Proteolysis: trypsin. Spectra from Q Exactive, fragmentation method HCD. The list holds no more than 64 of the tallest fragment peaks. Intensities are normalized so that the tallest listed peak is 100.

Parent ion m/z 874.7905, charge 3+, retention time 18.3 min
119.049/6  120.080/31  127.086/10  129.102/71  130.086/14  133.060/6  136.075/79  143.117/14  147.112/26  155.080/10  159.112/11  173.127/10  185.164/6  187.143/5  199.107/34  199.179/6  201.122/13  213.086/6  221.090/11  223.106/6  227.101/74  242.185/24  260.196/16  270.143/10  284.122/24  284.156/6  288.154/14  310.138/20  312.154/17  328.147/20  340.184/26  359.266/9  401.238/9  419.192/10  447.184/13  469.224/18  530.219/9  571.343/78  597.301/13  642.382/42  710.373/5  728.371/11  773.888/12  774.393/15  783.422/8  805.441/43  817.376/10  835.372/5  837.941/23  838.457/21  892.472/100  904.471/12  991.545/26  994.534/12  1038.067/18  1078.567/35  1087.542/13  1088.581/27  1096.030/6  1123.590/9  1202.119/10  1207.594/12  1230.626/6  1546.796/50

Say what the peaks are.
internal GP-CO = 127.09, y1-H2O = 129.10, y1-NH3 = 130.09, imm(Y) = 136.08, y1 = 147.11, internal GP = 155.08, internal SI-CO = 173.13, internal PE-CO = 199.11, internal SI = 201.12, internal PD = 213.09, b2 = 221.09, internal PE = 227.10, y2-H2O = 242.19, y2 = 260.20, internal SSI-H2O = 270.14, internal GPE = 284.12, internal SSI = 288.15, internal PET-H2O = 310.14, internal PDV = 312.15, internal PET = 328.15, internal PEL = 340.18, y3 = 359.27, internal SSIL = 401.24, a4 = 419.19, b4 = 447.18, internal PELE = 469.22, b5-H2O = 530.22, y5 = 571.34, y6 = 642.38, y7 = 805.44, b8-H2O = 817.38, b8 = 835.37, y15^2 = 837.94, y8 = 892.47, y9 = 991.55, y18^2 = 994.53, y19^2 = 1038.07, y10 = 1078.57, y20^2 = 1088.58, y14 = 1546.80

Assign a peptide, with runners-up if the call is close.
YGPETSSILKPELESVSYAPDVLK - almost certain

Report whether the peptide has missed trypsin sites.
No missed sites.

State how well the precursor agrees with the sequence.
Error in ppm: +0.8 (calculated m/z 874.7898).